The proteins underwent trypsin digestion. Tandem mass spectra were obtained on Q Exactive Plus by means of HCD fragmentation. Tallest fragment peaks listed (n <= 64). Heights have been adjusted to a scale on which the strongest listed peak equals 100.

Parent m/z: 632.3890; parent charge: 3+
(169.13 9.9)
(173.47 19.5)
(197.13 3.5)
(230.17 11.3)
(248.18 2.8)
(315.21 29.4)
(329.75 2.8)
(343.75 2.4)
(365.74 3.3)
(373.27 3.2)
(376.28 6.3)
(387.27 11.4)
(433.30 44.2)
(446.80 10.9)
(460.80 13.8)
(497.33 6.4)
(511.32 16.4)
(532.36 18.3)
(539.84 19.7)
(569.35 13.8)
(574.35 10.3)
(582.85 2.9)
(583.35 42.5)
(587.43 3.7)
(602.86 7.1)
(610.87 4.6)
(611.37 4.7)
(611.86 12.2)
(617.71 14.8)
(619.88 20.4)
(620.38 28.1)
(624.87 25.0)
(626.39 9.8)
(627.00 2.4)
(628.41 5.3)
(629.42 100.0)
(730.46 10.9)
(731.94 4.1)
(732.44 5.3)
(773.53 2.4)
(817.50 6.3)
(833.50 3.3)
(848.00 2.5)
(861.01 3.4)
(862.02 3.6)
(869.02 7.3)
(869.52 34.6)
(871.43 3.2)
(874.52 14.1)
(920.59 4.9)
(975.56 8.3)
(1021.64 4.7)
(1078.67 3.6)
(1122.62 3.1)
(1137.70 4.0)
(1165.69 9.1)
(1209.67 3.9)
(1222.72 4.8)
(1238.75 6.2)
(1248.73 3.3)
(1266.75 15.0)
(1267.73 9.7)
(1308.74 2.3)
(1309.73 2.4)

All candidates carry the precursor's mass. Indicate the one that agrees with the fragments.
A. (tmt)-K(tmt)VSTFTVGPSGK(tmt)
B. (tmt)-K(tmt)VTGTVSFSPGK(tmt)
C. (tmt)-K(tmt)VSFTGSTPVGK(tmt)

The answer is (tmt)-K(tmt)VSFTGSTPVGK(tmt), option C. Compare the matched b and y ions: 13 for A, 7 for B and 26 for C.

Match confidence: 0.99
Peak identities:
376.28 y1
433.30 y2
532.36 y3
629.42 y4
315.21 y4²⁺
730.46 y5
365.74 y5²⁺
817.50 y6
874.52 y7
975.56 y8
1209.67 y10
1308.74 y11
587.43 b1
343.75 b2²⁺
773.53 b3
387.27 b3²⁺
920.59 b4
460.80 b4²⁺
1021.64 b5
511.32 b5²⁺
1078.67 b6
539.84 b6²⁺
1165.69 b7
583.35 b7²⁺
1266.75 b8
731.94 b10²⁺
574.35 b7-H2O²⁺
1248.73 b8-H2O
624.87 b8-H2O²⁺
1137.70 a7
1238.75 a8
626.39 parent-H2O³⁺
169.13 internal PV-CO
197.13 internal PV
230.17 whole tag
732.44 b10²⁺ iso1